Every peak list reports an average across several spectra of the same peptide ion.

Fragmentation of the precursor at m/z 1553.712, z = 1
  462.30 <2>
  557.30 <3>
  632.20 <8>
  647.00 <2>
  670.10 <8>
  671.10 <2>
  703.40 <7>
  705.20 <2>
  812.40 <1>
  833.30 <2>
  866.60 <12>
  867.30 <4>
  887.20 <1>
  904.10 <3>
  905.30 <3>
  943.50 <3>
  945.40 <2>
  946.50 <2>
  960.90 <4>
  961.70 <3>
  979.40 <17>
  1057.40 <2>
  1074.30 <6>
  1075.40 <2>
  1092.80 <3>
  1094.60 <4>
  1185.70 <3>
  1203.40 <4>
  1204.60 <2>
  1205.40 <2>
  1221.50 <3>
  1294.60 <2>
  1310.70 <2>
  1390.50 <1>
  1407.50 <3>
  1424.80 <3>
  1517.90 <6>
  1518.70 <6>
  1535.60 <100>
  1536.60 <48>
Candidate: ENSEDIYAGIEWK
Confidence: very high, 99%
Other possibilities: nothing close
Formula: C69H100N16O25 | Calculated monoisotopic mass: 1552.7046 Da | Matched intensity: 54% | Protein: Isocitrate dehydrogenase [NADP] (icd, P08200) | Residues whose order the peaks leave open: E1-E4, D5-I6, G9-K13
Explained peaks:
632.20 → y5+
670.10 → b6-H2O+
671.10 → b6-H2O+ iso1
703.40 → y6+
866.60 → y7+
979.40 → b9+ or y8+
1094.60 → y9+
1535.60 → p-H2O+

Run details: The sample comes from Escherichia coli. Fragmentation was done with CID. MS2 resolution: low (0.5 m/z tolerance).